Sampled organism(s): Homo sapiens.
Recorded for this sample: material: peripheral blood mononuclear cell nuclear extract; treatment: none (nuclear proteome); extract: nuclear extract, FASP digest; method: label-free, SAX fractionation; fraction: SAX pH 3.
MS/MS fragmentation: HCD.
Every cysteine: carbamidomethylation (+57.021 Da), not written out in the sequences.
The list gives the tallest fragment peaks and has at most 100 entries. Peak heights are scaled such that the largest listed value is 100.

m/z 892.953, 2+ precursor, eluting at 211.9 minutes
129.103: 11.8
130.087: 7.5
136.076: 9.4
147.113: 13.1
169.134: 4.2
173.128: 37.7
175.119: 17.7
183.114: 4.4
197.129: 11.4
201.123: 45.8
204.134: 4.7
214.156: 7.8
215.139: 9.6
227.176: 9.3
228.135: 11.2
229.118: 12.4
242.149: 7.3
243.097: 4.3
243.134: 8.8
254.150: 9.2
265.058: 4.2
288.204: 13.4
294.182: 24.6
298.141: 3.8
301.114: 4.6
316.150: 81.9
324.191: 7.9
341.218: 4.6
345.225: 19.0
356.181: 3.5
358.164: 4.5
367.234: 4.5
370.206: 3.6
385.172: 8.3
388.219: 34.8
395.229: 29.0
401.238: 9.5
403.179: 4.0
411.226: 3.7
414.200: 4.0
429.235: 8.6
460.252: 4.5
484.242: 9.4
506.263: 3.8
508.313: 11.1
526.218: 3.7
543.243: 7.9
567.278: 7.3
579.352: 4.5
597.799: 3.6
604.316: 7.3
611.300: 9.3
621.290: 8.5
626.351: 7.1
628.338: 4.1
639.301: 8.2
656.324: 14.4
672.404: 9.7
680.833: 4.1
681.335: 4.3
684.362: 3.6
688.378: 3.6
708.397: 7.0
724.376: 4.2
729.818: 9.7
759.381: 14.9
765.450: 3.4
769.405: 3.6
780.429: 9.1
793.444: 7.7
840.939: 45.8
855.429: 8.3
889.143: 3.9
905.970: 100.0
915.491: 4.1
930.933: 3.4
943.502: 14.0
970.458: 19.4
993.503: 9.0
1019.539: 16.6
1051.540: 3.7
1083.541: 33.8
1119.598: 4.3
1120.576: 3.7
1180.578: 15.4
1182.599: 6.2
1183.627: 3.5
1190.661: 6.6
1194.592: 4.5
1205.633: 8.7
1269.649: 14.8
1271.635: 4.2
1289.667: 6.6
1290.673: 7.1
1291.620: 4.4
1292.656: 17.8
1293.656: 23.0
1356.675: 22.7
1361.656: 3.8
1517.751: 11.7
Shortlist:
  SIDISSVLDM[Oxidation]EAITFK (99%)
Modifications: oxidation on M10
Theoretical neutral mass: 1783.8914 Da
Bond coverage: 14 of 15
Taxon: Homo sapiens
Precursor neutral mass: 1783.891 Da
Residues the ladder does not order: S1-I2
Peaks accounted for: 129.103 is y1-H2O, 130.087 is y1-NH3, 147.113 is y1, 173.128 is a2, 183.114 is b2-H2O, 201.123 is b2, 294.182 is y2, 298.141 is b3-H2O, 316.150 is b3, 395.229 is y3, 401.238 is a4, 411.226 is b4-H2O, 429.235 is b4, 508.313 is y4, 579.352 is y5, 684.362 is b7-H2O, 708.397 is y6, 855.429 is y7, 970.458 is y8, 1019.539 is y9-CH4SO, 1083.541 is y9, 1182.599 is y10, 1269.649 is y11, 1356.675 is y12